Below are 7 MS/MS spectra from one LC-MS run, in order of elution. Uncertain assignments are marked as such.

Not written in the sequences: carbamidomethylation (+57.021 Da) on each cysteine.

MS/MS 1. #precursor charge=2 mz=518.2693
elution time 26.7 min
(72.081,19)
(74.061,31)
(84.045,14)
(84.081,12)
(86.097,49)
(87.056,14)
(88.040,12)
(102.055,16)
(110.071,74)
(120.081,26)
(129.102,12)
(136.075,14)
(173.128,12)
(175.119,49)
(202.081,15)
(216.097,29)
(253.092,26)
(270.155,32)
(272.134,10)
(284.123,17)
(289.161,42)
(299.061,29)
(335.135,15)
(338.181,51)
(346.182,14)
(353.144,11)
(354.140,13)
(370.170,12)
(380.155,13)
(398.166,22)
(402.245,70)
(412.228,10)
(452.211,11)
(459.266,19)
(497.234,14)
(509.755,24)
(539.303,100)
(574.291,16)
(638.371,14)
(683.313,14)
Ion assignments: 72.081 = V immonium, 74.061 = T immonium, 84.045 = a1, 86.097 = L/I immonium, 87.056 = N immonium, 110.071 = H immonium, 175.119 = y1, 216.097 = TN internal, 270.155 = y4++, 272.134 = y2-NH3, 284.123 = b3, 289.161 = y2, 370.170 = a4, 380.155 = b4-H2O, 398.166 = b4, 402.245 = y3, 497.234 = b5, 509.755 = precursor-NH3++, 539.303 = y4, 638.371 = y5
Likeliest peptide: [Gln->pyro-Glu]-QATNVHINR, confident, 99%

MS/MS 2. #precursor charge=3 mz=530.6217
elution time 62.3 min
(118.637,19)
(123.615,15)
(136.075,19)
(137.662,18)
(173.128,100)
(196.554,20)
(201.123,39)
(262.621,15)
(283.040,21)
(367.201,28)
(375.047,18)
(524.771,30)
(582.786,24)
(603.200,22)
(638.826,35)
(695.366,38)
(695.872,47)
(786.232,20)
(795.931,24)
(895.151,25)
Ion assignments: 173.128 = a2, 201.123 = b2, 367.201 = y6++, 524.771 = y9++, 638.826 = y11++, 695.366 = y12++, 695.872 = y12++ isotope
Likeliest peptide: TVLLDVTDSESVRR, fairly confident, 90%

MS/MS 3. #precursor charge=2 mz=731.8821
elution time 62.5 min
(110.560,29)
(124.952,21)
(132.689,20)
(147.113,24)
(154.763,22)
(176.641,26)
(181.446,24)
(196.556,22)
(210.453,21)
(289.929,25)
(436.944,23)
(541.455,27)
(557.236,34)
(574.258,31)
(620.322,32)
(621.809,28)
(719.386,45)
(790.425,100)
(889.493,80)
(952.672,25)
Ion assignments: 147.113 = y1, 557.236 = b5-NH3, 574.258 = b5, 620.322 = y6, 719.386 = y7, 790.425 = y8, 889.493 = y9
Likeliest peptide: MTNNLVAVTGSEVK, fairly confident, 90%

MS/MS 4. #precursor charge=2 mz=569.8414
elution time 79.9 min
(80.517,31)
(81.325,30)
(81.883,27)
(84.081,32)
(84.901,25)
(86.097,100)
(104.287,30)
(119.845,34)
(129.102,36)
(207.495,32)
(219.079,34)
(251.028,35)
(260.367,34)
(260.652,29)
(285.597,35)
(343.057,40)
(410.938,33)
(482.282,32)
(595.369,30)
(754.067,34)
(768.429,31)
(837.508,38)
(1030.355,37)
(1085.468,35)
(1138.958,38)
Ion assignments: 86.097 = L/I immonium, 219.079 = b2, 482.282 = y4, 595.369 = y5
Likeliest peptide: MSVLLLHGIR, fairly confident, 90%

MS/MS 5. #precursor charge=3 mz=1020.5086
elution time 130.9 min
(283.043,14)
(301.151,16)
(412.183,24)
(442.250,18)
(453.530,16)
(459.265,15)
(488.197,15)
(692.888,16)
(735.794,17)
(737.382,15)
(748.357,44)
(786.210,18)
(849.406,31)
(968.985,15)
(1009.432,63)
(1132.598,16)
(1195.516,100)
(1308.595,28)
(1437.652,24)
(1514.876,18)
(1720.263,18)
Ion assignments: 412.183 = PADQ internal, 459.265 = y4, 737.382 = b8-NH3, 748.357 = y7, 849.406 = y8, 1009.432 = y9, 1195.516 = y10, 1308.595 = y11
Likeliest peptide: AVPLSTANVATTLTPADQLWCTSSDNAVR, tentative, 60%

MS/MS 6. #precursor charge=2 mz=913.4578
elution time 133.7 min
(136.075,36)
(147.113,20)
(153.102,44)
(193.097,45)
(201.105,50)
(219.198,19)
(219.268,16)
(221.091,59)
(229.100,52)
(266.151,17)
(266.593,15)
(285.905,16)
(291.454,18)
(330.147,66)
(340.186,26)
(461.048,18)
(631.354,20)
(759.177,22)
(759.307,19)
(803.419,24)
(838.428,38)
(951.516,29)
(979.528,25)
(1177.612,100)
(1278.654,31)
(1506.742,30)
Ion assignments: 136.075 = Y immonium, 147.113 = y1, 193.097 = a2, 201.105 = PM-CO internal, 221.091 = b2, 229.100 = PM internal, 330.147 = PMT internal, 340.186 = PEI internal, 803.419 = y15++, 838.428 = y8, 951.516 = y9, 1177.612 = y11, 1278.654 = y12, 1506.742 = y14
Likeliest peptide: GYVPMTPEIFSSIAEGK, fairly confident, 90%

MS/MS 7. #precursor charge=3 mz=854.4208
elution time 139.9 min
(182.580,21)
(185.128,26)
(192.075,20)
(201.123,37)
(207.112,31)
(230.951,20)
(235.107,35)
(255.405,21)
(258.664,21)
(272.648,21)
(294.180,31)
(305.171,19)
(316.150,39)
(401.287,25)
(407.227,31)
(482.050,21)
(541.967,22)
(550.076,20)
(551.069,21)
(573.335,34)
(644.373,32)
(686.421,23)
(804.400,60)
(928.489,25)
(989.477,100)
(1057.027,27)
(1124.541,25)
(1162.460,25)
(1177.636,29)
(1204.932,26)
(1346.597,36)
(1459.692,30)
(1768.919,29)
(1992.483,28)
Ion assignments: 258.664 = y4++, 401.287 = y3, 573.335 = y5, 644.373 = y6, 804.400 = y7, 989.477 = y9, 1346.597 = b13, 1459.692 = b14
Likeliest peptide: AEGFVFSHVADEGLLNACAGDLLR, fairly confident, 90%

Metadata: Sample organism: Sparus aurata. Sample conditions: material: liver; trial: overcrowding; time: 54 days. The protease used was trypsin. The mass spectrometer was Q Exactive.